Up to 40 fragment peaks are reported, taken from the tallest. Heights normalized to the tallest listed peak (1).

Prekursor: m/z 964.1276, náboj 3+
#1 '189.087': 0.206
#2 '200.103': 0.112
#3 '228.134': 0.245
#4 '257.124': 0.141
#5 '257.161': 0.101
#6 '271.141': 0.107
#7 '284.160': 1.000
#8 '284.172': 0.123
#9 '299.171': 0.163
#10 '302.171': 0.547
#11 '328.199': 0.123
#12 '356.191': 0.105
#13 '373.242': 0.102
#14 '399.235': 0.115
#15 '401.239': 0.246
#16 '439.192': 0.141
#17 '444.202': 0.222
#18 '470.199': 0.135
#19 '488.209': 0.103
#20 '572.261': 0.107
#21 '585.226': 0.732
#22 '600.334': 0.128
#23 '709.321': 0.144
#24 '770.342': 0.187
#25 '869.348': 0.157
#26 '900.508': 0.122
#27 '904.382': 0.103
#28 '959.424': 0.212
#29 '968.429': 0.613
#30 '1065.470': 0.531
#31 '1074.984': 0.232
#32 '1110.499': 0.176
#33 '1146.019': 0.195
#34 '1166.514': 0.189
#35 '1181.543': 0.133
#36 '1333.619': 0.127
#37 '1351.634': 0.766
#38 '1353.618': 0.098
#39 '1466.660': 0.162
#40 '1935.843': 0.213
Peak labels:
284.172 → y2
444.202 → y3
572.261 → y4
709.321 → y5
869.348 → y6
1065.470 → y8
1166.514 → y9
1351.634 → y11
1466.660 → y12
1935.843 → y18
1074.984 → y21++
1110.499 → y22++
1146.019 → y23++
1181.543 → y24++
189.087 → b2
302.171 → b3
401.239 → b4
600.334 → b6
1333.619 → y11-H2O
959.424 → y18-H2O++
284.160 → b3-H2O
373.242 → a4
200.103 → internal-QA
228.134 → internal-VQ
257.124 → internal-AAGG
271.141 → internal-QAA
299.171 → internal-VQA
470.199 → internal-PGGGSN
Call: TSIVQAAAGGVPGGGSNN[Deamidated]GKTPVC[Carbamidomethyl]HQC[Carbamidomethyl]HK
Confidence: 0.99
Chemical formula: C118H192N40O41S2 | Share of listed intensity explained: 73% | Source protein: PDZ and LIM domain protein 7 (PDLIM7, Q9NR12) | Location: 259-287 | Precursor neutral mass: 2889.361 Da | Stretches of unproven order: T1-S2, G9-V11, P12-N17, G19-K20, P22-V23, H28-K29

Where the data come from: Source organism: Homo sapiens. Experimental condition: clinical group: histologically normal; time: adult; material: gallbladder; extract: basic reversed-phase peptide fractionation; method: basic reversed-phase fractionation, LTQ Orbitrap Elite; fraction: 07. Enzymatic digestion was performed using trypsin. Dissociation method: HCD.